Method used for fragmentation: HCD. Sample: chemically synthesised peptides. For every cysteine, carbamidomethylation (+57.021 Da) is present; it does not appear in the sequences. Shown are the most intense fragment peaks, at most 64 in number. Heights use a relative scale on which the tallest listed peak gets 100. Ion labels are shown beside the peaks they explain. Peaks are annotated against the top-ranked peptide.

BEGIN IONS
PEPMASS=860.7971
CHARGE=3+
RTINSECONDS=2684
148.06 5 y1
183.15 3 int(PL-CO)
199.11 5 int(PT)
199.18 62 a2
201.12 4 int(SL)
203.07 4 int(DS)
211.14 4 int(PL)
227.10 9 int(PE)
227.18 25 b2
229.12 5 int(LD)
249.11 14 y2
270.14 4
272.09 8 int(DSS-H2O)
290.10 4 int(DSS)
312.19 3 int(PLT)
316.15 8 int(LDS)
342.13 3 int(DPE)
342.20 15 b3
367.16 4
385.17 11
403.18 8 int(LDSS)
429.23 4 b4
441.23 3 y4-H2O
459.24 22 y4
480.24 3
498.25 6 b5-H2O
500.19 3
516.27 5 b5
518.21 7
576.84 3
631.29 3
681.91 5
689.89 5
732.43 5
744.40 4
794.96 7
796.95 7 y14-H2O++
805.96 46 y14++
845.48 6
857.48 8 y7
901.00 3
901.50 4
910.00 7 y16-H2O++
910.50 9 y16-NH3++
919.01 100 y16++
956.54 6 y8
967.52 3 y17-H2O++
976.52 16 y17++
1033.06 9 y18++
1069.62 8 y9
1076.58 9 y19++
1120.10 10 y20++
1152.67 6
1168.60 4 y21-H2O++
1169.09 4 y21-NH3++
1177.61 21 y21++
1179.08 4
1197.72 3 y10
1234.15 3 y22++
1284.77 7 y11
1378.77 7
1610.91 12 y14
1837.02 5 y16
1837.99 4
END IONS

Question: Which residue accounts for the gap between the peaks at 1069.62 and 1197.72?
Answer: Gap 128.10: lysine (K), residue mass 128.09.

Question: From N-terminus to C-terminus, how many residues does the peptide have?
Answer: 23 amino acid residues.

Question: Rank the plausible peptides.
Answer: LLDSSLDPEPTQSKLVRLEPLTE
How sure: 0.99